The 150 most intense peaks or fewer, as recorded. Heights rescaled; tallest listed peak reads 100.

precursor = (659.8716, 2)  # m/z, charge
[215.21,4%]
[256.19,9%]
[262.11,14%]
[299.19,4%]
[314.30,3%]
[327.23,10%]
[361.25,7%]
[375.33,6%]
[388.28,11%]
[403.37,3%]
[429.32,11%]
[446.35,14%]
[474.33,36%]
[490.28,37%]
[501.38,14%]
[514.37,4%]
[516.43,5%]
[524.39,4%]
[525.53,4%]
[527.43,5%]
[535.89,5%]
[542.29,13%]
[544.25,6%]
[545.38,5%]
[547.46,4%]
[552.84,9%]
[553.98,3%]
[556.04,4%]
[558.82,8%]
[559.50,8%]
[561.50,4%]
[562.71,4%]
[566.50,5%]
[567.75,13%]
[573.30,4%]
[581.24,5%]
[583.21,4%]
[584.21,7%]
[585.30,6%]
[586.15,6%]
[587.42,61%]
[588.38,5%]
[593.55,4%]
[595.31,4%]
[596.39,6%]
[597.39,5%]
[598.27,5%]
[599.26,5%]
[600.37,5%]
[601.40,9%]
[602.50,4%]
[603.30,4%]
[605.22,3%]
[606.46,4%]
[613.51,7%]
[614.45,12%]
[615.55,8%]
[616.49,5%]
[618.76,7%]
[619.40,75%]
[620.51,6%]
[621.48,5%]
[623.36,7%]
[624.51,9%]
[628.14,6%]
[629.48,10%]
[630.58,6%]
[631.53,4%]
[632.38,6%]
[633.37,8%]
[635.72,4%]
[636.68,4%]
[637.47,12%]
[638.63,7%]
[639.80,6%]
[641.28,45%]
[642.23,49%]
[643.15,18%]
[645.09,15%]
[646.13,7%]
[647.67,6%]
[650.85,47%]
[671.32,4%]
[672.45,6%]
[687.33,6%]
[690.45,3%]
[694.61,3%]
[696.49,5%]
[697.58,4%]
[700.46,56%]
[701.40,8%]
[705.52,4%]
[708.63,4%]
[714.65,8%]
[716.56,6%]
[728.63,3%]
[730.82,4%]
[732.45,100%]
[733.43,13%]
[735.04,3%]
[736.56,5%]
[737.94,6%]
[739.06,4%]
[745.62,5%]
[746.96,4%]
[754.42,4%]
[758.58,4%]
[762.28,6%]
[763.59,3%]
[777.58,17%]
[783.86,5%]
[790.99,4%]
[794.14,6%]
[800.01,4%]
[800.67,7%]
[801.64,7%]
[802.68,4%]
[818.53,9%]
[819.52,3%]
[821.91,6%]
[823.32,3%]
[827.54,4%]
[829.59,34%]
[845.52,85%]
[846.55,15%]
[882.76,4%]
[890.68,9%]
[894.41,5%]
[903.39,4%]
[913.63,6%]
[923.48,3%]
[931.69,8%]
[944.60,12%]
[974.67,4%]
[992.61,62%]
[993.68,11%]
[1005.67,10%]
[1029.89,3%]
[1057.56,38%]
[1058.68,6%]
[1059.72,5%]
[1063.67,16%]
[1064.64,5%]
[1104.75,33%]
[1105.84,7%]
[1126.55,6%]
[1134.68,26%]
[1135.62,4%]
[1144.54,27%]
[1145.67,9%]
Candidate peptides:
  ALAAFILEDLSR (firm, 99%)
Modified residues: none
Molecular formula: C60H99N15O18
Mass error: -0.5 ppm
Cleavages seen: 11 of 11
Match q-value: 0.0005
Residues whose order the peaks leave open: none
Marked peaks: {"262.11": "y2", "375.33": "y3", "490.28": "y4", "619.40": "y5", "732.45": "y6", "845.52": "y7", "992.61": "y8", "1063.67": "y9", "1134.68": "y10", "624.51": "y11++", "256.19": "b3", "327.23": "b4", "474.33": "b5", "587.42": "b6", "700.46": "b7", "829.59": "b8", "944.60": "b9", "1057.56": "b10", "1144.54": "b11", "601.40": "y5-H2O", "827.54": "y7-H2O", "446.35": "a5", "650.85": "precursor-H2O++", "588.38": "b6 isotope", "602.50": "y5-H2O isotope", "620.51": "y5 isotope", "701.40": "b7 isotope", "733.43": "y6 isotope", "846.55": "y7 isotope", "993.68": "y8 isotope", "1058.68": "b10 isotope", "1064.64": "y9 isotope", "1135.62": "y10 isotope", "1145.67": "b11 isotope"}

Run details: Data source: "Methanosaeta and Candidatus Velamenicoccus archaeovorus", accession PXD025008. Sample details: run type: fraction series; organism: Methanosaeta and Candidatus Velamenicoccus archaeovorus (enrichment culture); material: cells; medium: methanogenic medium with limonene as carbon source; fraction: gel slice 02. Protein digestion was performed with trypsin. The instrument in this experiment was LTQ Orbitrap Velos; ions were fragmented by CID. The fragment scans are low resolution (about ±0.5 m/z).